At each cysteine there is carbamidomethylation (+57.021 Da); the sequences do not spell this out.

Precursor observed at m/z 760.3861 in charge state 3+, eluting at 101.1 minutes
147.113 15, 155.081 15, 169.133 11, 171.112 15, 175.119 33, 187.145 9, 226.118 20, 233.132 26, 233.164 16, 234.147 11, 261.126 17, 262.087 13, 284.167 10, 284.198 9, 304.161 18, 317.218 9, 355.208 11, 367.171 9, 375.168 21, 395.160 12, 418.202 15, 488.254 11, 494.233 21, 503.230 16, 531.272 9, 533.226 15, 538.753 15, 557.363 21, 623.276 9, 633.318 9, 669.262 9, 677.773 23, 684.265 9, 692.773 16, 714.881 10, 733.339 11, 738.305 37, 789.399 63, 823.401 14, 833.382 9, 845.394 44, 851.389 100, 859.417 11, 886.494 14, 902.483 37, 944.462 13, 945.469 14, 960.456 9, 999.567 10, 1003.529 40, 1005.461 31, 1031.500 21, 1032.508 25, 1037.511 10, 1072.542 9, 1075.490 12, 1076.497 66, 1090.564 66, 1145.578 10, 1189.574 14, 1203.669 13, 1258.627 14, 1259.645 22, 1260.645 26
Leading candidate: AADHVEDLPGALSTLSD[-18.0106]LHAHK
Match probability: 70%
Other possibilities: AADHVEDLPGALSTLS[-18.0106]DLHAHK (confidence 20%)
Observed mass: 2278.136 Da
Peak labels (top candidate): 851.389 [b8] | 1090.564 [y10] | 1076.497 [b11] | 789.399 [y7] | 1003.529 [y9] | 738.305 [b7] | 902.483 [y8] | 1005.461 [b10] | 494.233 [b5] | 226.118 [internal PGA] | 503.230 [b10++] | 538.753 [b11++] | 155.081 [internal PG] | 147.113 [y1] | 1189.574 [b12] | 395.160 [b4] | 355.208 [y3] | 284.167 [y2] | 714.881 [y14++] | 623.276 [b6] | 833.382 [b8-H2O] | 1072.542 [y10-H2O] | 367.171 [a4]

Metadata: Taxonomy: Rattus norvegicus. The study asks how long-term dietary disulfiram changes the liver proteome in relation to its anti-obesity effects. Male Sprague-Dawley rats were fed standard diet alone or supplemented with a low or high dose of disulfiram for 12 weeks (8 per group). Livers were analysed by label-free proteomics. Sample conditions: strain: Sprague-Dawley; material: liver; treatment: none (standard diet alone); dose: 0 mg/kg body weight; medium: standard diet; time: 12 weeks. Enzymatic digestion was performed using trypsin. Instrument = Q Exactive; fragmentation = HCD.